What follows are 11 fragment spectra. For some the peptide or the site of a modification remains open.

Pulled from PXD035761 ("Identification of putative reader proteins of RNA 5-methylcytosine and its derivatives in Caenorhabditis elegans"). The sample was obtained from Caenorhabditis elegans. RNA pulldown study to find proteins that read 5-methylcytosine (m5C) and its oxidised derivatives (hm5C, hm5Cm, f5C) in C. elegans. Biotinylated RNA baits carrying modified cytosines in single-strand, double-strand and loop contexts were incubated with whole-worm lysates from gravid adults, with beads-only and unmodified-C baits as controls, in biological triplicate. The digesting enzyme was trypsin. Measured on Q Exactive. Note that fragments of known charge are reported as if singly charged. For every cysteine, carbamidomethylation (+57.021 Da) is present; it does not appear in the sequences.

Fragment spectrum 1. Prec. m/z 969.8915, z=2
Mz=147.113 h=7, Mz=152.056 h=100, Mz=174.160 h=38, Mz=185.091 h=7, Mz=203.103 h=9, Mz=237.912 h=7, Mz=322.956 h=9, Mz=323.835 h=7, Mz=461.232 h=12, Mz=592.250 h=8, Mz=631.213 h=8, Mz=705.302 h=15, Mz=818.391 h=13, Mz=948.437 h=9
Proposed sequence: DEEGSDDIEMLEDGEQK
Chance of being right: 90%
Other candidates: none found
Explained peaks: 147.113 y1 | 461.232 y4 | 705.302 y6 | 818.391 y7

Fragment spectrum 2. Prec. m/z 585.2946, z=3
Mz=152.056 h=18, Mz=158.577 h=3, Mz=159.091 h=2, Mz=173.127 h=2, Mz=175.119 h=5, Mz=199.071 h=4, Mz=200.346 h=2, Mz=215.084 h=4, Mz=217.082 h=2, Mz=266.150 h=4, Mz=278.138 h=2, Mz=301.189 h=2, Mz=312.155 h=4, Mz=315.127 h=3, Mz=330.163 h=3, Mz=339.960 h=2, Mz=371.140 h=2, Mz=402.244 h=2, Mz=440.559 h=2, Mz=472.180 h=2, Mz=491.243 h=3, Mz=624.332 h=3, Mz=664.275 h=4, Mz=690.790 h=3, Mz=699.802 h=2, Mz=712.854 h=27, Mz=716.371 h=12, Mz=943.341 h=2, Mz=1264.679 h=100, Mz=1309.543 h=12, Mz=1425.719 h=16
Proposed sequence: (+42.01)-SSLCPYTGRPTGLFR
Chance of being right: 90%
Other candidates: none found
Explained peaks: 175.119 y1 | 199.071 b2-H2O | 217.082 b2 | 312.155 b3-H2O | 330.163 b3 | 472.180 b4-H2O | 624.332 y11-NH3^2 | 712.854 y12^2 | 1264.679 y11

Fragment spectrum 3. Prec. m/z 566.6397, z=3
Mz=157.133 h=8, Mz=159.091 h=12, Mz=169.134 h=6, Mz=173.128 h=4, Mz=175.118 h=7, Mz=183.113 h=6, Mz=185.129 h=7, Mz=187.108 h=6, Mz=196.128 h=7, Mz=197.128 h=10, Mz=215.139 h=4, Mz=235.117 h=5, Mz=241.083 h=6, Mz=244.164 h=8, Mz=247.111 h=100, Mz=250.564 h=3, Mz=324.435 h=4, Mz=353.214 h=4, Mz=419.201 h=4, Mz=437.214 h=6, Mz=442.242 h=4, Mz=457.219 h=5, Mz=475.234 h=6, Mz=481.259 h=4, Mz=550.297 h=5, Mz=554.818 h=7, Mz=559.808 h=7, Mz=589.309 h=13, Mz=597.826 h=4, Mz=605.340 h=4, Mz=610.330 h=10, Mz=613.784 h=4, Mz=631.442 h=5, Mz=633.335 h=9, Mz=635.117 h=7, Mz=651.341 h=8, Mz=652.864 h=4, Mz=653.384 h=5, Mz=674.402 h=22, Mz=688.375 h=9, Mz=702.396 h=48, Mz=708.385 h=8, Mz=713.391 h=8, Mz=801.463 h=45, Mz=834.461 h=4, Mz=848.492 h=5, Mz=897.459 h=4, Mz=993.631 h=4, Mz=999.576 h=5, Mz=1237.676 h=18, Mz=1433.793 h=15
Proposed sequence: LRDFGIVPTHTITPM
Chance of being right: 90%
Other candidates: none found
Explained peaks: 169.134 int(VP-CO) | 197.128 int(VP) | 215.139 int(TI) | 247.111 y2 | 437.214 int(PTHT) | 550.297 int(PTHTI) | 559.808 b10-H2O^2 | 589.309 b5 | 610.330 b11-H2O^2 | 674.402 a6 | 702.396 b6 | 801.463 b7 | 897.459 y8 | 999.576 b9 | 1237.676 b11 | 1433.793 b13-H2O

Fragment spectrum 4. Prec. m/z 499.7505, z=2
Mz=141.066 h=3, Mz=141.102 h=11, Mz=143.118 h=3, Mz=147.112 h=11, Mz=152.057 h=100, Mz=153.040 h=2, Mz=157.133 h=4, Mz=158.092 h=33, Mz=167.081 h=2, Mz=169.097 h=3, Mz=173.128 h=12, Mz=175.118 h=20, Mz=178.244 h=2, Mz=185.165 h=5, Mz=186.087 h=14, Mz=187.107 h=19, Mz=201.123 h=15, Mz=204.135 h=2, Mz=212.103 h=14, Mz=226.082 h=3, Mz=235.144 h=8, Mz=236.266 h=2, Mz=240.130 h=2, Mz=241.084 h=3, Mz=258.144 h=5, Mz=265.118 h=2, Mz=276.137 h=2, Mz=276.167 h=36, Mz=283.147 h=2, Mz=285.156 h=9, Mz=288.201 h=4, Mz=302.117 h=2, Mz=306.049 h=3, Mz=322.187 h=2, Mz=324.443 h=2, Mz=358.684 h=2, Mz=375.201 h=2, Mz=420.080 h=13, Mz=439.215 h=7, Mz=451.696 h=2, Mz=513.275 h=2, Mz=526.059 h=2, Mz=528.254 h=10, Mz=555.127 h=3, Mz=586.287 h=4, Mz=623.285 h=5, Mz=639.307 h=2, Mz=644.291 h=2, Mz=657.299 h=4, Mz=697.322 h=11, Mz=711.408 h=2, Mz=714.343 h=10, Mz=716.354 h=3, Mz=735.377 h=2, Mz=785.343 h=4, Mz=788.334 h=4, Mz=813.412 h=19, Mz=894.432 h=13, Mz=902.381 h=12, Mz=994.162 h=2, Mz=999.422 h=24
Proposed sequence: NAVQFYEK
Chance of being right: 98%
Other candidates: none found
Explained peaks: 147.112 y1 | 158.092 a2 | 186.087 b2 | 258.144 y2-H2O | 285.156 b3 | 375.201 int(VQF) | 439.215 y3 | 586.287 y4 | 697.322 y5-NH3 | 714.343 y5 | 813.412 y6

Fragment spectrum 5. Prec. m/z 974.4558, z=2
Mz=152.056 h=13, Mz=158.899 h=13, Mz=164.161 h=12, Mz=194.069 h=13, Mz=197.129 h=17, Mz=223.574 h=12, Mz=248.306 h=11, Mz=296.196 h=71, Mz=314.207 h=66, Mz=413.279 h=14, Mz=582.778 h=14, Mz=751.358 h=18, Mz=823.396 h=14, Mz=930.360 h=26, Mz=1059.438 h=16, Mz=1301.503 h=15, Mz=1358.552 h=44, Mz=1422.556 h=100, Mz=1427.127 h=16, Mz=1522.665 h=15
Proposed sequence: ITVLVGGSYGAGNYGM(+15.99)CGR
Chance of being right: 60%
Other candidates: none found
Explained peaks: 197.129 b2-H2O | 296.196 b3-H2O | 314.207 b3 | 413.279 int(TVLV) | 930.360 y8 | 1358.552 y14-CH4SO | 1422.556 y14

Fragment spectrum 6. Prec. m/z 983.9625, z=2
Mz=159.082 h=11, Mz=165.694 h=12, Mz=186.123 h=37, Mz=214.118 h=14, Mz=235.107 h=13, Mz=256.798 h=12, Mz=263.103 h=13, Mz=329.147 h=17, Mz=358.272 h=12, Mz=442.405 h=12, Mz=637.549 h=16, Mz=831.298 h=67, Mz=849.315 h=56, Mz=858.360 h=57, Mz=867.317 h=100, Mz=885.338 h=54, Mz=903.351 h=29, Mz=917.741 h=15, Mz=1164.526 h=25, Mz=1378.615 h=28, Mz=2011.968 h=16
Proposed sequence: NVDFLDVDSPAWENAFK
Chance of being right: 90%
Other candidates: none found
Explained peaks: 186.123 a2 | 214.118 b2 | 329.147 b3 | 1164.526 y10 | 1378.615 y12

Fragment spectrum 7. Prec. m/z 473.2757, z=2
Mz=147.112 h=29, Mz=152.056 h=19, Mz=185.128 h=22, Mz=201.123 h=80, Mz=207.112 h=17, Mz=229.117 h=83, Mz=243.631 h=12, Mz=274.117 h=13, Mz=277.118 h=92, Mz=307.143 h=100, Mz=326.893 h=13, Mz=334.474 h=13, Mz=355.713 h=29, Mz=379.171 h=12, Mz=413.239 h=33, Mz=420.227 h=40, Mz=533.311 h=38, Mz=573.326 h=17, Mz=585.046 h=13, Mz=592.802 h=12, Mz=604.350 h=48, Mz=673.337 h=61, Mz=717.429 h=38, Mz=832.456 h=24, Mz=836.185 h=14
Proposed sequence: IDLAIICK
Chance of being right: 99%
Other candidates: none found
Explained peaks: 147.112 y1 | 185.128 int(LA) | 201.123 a2 | 229.117 b2 | 307.143 y2 | 413.239 b4 | 420.227 y3 | 533.311 y4 | 604.350 y5 | 717.429 y6 | 832.456 y7

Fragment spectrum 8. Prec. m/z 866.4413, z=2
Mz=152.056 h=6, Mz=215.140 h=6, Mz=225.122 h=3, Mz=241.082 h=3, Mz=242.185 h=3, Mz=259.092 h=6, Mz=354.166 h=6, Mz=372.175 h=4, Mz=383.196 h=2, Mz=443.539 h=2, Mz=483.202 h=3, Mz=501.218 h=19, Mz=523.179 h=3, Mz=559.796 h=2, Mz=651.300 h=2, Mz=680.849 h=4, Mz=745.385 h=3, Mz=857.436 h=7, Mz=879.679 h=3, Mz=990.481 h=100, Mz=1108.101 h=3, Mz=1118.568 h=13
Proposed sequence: EIEELKPEIASSGSSR
Chance of being right: 90%
Other candidates: none found
Explained peaks: 215.140 a2 | 225.122 b2-H2O | 241.082 int(EE-H2O) | 242.185 int(LK) | 259.092 int(EE) | 354.166 b3-H2O | 372.175 b3 | 483.202 b4-H2O | 501.218 b4 | 559.796 y11^2 | 651.300 y7 | 680.849 y13^2 | 745.385 y14^2 | 857.436 prec-H2O^2 | 990.481 y10 | 1118.568 y11

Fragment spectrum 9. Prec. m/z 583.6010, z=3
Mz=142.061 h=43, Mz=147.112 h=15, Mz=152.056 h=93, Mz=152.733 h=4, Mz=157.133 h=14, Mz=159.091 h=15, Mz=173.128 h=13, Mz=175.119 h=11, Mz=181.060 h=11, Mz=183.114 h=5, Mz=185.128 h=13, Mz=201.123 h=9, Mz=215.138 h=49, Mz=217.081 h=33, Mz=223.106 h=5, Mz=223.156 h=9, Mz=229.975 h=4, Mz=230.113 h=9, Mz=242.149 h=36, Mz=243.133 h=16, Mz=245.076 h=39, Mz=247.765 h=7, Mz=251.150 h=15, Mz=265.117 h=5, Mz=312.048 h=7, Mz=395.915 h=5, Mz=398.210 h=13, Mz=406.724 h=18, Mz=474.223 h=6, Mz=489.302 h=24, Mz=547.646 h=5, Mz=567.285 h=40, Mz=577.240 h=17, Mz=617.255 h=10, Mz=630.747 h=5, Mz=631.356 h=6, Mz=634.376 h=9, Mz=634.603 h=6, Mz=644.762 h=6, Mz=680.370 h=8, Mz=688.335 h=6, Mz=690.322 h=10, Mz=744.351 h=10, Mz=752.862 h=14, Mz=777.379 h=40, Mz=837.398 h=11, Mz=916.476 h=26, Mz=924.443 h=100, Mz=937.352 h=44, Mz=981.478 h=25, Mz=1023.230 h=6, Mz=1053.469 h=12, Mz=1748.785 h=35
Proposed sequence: DEEYREDWHTQLK
Chance of being right: 90%
Other candidates: none found
Explained peaks: 147.112 y1 | 159.091 Imm-W | 217.081 a2 | 245.076 b2 | 398.210 y6-NH3^2 | 406.724 y6^2 | 489.302 y4 | 630.747 b9^2 | 688.335 y10^2 | 744.351 y11-NH3^2 | 752.862 y11^2 | 937.352 b7 | 1748.785 prec

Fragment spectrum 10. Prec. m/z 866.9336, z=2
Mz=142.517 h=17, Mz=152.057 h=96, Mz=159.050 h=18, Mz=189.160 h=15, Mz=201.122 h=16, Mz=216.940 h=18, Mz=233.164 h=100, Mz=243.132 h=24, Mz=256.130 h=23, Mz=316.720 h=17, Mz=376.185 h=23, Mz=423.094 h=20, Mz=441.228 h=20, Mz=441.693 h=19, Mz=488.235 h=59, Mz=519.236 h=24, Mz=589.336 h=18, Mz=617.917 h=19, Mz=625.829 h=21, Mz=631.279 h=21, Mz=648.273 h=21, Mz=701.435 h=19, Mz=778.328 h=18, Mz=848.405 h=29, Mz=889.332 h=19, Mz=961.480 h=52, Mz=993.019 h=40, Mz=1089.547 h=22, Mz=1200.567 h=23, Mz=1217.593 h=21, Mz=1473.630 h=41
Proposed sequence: VSSLEQQLSLEEQDK
Chance of being right: 90%
Other candidates: none found
Explained peaks: 256.130 b3-H2O | 519.236 y4 | 648.273 y5 | 848.405 y7 | 961.480 y8 | 1089.547 y9 | 1200.567 y10-NH3 | 1217.593 y10

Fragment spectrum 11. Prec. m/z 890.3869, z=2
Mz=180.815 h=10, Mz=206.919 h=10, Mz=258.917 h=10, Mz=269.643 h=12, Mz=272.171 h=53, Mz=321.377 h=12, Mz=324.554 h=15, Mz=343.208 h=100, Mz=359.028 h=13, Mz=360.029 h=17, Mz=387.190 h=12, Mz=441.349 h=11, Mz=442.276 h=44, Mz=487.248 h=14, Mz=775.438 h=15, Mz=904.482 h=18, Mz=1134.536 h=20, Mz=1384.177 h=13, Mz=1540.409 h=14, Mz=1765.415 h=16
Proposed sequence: AAGSDDEDDESFVVAPR
Chance of being right: 90%
Other candidates: none found
Explained peaks: 272.171 y2 | 343.208 y3 | 442.276 y4 | 775.438 y7 | 904.482 y8 | 1134.536 y10